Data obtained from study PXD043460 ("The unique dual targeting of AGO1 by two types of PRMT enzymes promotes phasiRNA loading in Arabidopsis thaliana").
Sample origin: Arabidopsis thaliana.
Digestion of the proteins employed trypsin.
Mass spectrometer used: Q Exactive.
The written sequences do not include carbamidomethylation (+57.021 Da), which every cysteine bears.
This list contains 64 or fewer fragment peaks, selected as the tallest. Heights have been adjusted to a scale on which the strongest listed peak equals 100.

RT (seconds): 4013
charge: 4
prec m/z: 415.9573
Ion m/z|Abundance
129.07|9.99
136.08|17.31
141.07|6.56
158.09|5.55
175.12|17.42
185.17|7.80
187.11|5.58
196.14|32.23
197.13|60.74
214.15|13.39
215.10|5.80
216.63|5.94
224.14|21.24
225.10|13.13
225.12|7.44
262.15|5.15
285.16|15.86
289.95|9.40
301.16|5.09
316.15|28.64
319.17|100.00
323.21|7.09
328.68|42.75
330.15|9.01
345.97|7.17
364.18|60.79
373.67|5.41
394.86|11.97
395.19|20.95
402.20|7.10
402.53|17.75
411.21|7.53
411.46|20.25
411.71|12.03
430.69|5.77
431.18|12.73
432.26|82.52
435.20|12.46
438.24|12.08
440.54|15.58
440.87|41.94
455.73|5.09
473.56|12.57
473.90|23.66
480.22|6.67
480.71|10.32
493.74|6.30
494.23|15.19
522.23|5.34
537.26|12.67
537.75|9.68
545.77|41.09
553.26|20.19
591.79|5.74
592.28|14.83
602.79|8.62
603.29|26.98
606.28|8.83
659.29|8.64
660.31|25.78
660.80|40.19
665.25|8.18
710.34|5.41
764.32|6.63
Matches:
#1 QLVDN[Deamidated]YRDSHLGSR: 99%
Residues the ladder does not order: Q1-L2, Y6-D8
Peak labels:
319.17 y3
432.26 y4
364.18 y9^3
328.68 y6^2
440.87 y11^3
545.77 y9^2
660.80 y11^2
603.29 y10^2
473.90 y12^3
224.14 b2-18
411.46 p-18^4
553.26 b5-18
402.53 y10^3
175.12 y1
136.08 Imm-Y
285.16 y5^2
494.23 b8-18^2
214.15 a2
225.10 int SH
537.26 y9-17^2
435.20 int N[Deamidated]YR
438.24 b4-18
411.71 p-17^4
537.75 b9-18^2
606.28 b10-18^2
225.12 b2-17
323.21 b3-18
216.63 y4^2
215.10 int VD
187.11 int VD-28
158.09 y1-17
710.34 y12^2
522.23 int YRDS
262.15 y2
301.16 y3-18
455.73 y8-17^2